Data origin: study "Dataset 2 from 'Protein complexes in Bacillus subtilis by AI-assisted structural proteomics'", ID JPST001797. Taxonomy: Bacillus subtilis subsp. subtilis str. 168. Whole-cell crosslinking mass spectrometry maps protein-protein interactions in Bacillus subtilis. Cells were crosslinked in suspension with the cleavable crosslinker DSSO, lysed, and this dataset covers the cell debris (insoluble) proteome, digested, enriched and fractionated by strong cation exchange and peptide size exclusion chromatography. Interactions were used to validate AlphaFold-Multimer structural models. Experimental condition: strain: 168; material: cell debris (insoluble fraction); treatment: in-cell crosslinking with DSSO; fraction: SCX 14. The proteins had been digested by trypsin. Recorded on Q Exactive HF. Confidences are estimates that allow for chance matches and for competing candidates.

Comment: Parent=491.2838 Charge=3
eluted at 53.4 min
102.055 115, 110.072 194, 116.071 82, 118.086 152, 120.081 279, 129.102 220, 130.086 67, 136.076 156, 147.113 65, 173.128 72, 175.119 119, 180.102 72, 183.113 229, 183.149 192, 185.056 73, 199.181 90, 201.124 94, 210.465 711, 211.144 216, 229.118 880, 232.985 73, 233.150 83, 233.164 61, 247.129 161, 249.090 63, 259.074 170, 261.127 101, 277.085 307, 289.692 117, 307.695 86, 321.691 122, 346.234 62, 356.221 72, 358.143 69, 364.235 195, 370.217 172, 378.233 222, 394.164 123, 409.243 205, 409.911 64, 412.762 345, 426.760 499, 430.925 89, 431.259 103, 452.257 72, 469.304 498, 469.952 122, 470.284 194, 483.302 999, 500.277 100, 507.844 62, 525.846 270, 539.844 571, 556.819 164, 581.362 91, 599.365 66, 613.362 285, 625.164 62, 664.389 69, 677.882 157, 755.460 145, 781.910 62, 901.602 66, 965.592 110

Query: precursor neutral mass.
With 1.00728 as the proton mass, (m/z − 1.00728) × 3 = 1470.830 Da.

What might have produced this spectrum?
1. RKPM(ox)IIPIIM(ox)EV, 99%

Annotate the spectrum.
b8²⁺ 483.302; y2-H2O 229.118; b9²⁺ 539.844; b7²⁺ 426.760; b10²⁺ 613.362; b6²⁺ 378.233; precursor-CH4SO³⁺+i 470.284; y2 247.129; b11²⁺ 677.882; y1 118.086; b6 755.460; y3 394.164; precursor-CH4SO³⁺ 469.952; b5²⁺ 321.691; Imm-E 102.055; b8 965.592; b8-CH4SO 901.602

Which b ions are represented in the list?
b5, b6, b7, b8, b9, b10 and b11.

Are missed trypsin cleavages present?
Missed after R1; count 1.

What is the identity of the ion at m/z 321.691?
Identity of m/z 321.691: b5²⁺ - the first 5 residues (RKPMI), charge 2+.